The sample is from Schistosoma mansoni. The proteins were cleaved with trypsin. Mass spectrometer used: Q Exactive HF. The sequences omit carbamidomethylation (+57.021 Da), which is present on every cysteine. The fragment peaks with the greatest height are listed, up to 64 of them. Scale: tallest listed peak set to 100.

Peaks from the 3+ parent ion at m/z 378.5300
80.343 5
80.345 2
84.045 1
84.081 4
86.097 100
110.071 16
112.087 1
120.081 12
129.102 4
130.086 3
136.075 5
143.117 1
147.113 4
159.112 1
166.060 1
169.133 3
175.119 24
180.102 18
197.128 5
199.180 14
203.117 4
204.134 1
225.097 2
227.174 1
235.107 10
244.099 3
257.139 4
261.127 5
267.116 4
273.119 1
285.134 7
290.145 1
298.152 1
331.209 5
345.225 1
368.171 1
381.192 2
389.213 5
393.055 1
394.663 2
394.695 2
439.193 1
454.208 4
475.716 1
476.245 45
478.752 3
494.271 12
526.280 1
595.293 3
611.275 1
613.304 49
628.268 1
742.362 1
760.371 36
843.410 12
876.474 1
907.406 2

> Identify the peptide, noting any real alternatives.
LLM(+15.99)FHSVDR
Match probability: 99%

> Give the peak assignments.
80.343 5 ?
80.345 2 ?
84.045 1 ?
84.081 4 ?
86.097 100 imm. L/I
110.071 16 imm. H
112.087 1 imm. R-NH3
120.081 12 imm. F
129.102 4 ?
130.086 3 ?
136.075 5 ?
143.117 1 ?
147.113 4 ?
159.112 1 ?
166.060 1 ?
169.133 3 ?
175.119 24 y1
180.102 18 ?
197.128 5 ?
199.180 14 a2
203.117 4 ?
204.134 1 ?
225.097 2 int(HS)
227.174 1 b2
235.107 10 ?
244.099 3 ?
257.139 4 int(FH-CO)
261.127 5 int(LM(+15.99))
267.116 4 ?
273.119 1 y2-NH3
285.134 7 int(FH)
290.145 1 y2
298.152 1 y5-H2O^2+
331.209 5 ?
345.225 1 ?
368.171 1 ?
381.192 2 ?
389.213 5 y3
393.055 1 ?
394.663 2 ?
394.695 2 ?
439.193 1 int(HSVD)
454.208 4 y7^2+
475.716 1 ?
476.245 45 y4
478.752 3 ?
494.271 12 ?
526.280 1 ?
595.293 3 y5-H2O
611.275 1 ?
613.304 49 y5
628.268 1 ?
742.362 1 y6-H2O
760.371 36 y6
843.410 12 y7-CH4SO
876.474 1 ?
907.406 2 y7

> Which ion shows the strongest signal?
The peak at m/z 86.097 is assigned to imm. L/I, which represents the immonium ion of leucine or isoleucine.

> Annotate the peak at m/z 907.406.
The signal at m/z 907.406 corresponds to y7, namely the last 7 residues (MFHSVDR), charge 1+.

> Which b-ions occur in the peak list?
b2.

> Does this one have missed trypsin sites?
None were missed.